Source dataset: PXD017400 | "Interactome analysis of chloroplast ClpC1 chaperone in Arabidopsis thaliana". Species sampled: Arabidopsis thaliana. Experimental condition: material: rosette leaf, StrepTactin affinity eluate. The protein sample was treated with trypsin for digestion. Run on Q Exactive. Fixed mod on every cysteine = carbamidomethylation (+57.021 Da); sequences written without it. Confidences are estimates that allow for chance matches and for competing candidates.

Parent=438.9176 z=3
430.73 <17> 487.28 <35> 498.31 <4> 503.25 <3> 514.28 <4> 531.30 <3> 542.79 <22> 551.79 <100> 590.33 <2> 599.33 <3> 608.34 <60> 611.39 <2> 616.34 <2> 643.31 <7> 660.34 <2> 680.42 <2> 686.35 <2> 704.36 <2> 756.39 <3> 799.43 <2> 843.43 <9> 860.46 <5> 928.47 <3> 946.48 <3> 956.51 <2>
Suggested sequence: VLERLNSDLQK - medium or VLELRNSDLQK - very low
Measured neutral mass: 1313.731 Da
Fragment assignments for the leading candidate: 704.36 [y6], 487.28 [y8++], 551.79 [y9++], 608.34 [y10++], 611.39 [b5], 686.35 [y6-H2O], 799.43 [y7-H2O], 956.51 [y8-NH3], 542.79 [y9-H2O++], 599.33 [y10-H2O++]